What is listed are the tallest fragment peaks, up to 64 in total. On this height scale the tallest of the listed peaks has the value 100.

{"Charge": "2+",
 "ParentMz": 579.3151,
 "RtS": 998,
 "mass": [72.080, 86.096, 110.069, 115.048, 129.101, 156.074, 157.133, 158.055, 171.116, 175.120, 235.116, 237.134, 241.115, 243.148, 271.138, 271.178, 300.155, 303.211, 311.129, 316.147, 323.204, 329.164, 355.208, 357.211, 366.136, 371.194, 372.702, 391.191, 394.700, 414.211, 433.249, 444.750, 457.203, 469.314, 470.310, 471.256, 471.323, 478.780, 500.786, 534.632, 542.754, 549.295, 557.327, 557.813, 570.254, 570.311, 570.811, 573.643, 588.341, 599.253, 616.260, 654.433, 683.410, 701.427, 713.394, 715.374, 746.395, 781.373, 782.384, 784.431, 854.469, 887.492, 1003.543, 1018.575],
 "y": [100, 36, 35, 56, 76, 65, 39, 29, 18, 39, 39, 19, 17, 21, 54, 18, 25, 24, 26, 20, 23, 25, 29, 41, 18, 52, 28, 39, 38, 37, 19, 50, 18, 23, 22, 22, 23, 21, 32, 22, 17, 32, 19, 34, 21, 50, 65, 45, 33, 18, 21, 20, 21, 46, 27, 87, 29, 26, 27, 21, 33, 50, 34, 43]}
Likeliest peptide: (+43.01)-NIGELGVEKR
Match confidence: more likely than not, 80%
Neutral mass: 1156.616 Da
Annotated peaks:
imm(V): 72.08
imm(L/I): 86.10
b1: 158.06
y1: 175.12
a2: 243.15
b2: 271.14
IGE internal: 300.16
y2: 303.21
b3-17: 311.13
VEK internal: 357.21
b4: 457.20
y9^2: 500.79
precursor-18^2: 570.31
precursor-17^2: 570.81
y5: 588.34
y6-18: 683.41
y6: 701.43
y8: 887.49

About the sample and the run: The protein sample was treated with trypsin for digestion. Precursor fragmentation: CID.